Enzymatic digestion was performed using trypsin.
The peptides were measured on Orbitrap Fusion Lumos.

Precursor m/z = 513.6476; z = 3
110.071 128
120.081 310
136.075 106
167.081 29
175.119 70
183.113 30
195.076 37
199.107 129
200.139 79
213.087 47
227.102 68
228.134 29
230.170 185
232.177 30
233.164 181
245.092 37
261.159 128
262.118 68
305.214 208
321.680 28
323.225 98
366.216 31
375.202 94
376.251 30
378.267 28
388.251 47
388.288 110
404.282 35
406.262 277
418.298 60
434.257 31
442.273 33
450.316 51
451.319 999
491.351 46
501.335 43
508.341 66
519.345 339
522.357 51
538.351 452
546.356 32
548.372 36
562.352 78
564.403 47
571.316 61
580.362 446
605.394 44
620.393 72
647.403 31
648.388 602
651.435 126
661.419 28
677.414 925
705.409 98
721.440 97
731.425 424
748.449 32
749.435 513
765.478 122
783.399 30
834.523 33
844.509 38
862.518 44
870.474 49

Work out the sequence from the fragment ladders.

The neutral mass calculated from the precursor m/z 513.6476 and charge 3+ is 1537.921 Da.

y series from the C-terminal end, starting value H2O + H+ (19.018):
y1 451.319: +432.301 = K(+304.21)
y2 580.362: +129.043 = E
y3 677.414: +97.052 = P
The whole peptide (MH+) lies 861.51 above the last y ion, matching a gap, not read here

Here is the b series, read from the N-terminus and starting from a proton (1.007):
b1 406.262: +405.255 = T with the terminal +304.21
b2 519.345: +113.083 = L/I
b3 648.388: +129.043 = E
b4 749.435: +101.047 = T
b5 862.518: +113.083 = L/I
Gap between the last b ion and the whole peptide (MH+, less water): 658.40 = a gap, not read here

The match is [TMTpro]-TLETLPEK[TMTpro] (calculated mass 1537.921 Da). The steps do not tell L from I, so the letters chosen there are not shown by the ladders.

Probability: 99%
Explained peaks:
451.319 → y1
580.362 → y2
677.414 → y3
406.262 → b1
519.345 → b2
648.388 → b3
749.435 → b4
862.518 → b5
562.352 → y2-H2O
501.335 → b2-H2O
731.425 → b4-H2O
844.509 → b5-H2O
378.267 → a1
491.351 → a2
620.393 → a3
721.440 → a4
834.523 → a5
199.107 → int PE-CO
227.102 → int PE
305.214 → tag ion